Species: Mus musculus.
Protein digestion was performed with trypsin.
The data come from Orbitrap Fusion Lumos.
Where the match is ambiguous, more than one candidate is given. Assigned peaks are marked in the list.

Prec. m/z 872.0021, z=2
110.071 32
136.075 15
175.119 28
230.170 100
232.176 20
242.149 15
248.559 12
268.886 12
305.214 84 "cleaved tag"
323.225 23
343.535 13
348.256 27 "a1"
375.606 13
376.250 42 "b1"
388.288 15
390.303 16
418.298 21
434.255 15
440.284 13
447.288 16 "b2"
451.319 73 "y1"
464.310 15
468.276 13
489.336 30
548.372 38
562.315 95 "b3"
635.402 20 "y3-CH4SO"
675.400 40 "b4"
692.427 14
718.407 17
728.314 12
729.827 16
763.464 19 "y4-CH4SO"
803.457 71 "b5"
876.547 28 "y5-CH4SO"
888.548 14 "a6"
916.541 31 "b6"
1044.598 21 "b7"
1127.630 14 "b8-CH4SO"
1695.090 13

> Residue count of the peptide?
Length: 10 residues.

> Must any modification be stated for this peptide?
Yes, as follows: a TMTpro tag on the N-terminus, oxidation on M8 and a TMTpro tag on K10.

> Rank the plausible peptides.
(tmtpro)-AADLQIQM(ox)TK(tmtpro)
Posterior probability: 0.99